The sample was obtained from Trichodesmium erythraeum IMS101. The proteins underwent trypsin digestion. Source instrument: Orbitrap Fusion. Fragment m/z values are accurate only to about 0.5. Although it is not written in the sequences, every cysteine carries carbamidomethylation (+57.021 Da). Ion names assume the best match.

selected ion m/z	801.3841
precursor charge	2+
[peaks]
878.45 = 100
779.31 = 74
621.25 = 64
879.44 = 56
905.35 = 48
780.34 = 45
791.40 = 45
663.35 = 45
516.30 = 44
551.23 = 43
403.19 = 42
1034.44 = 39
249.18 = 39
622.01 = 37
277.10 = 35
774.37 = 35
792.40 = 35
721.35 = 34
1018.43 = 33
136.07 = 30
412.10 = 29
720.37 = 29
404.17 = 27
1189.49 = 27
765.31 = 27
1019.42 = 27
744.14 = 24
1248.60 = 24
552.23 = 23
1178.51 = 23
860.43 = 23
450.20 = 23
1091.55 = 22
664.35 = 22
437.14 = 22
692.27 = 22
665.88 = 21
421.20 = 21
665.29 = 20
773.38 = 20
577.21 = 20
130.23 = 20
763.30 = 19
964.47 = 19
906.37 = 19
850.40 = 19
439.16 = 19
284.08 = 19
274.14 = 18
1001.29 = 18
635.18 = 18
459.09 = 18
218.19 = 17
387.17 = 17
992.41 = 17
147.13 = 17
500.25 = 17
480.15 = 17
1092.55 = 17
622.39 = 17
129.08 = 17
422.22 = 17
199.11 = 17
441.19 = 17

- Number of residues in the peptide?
  Residues: 14.

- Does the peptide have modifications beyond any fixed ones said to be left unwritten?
  No, none to report.

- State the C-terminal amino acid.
  Residue: lysine (K).

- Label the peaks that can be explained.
    147.13 y1 +K
  450.20 y4 +SSE
  621.25 y6 +GN
  720.37 y7 +V
  791.40 y8 +A
  905.35 y9 +N
  1018.43 y10 +L
  1178.51 y11 +C
  663.35 y12 2+ +F
  277.10 b2 +IY
  129.08 y1-H2O
  773.38 y8-H2O
  774.37 y8-NH3
  964.47 b8-NH3
  249.18 a2
  136.07 immonium Y
  906.37 y9 isotope
  1019.42 y10 isotope

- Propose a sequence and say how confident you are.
  IYFCLNAVGNSSEK
Confidence: 0.99
Could also be: none in contention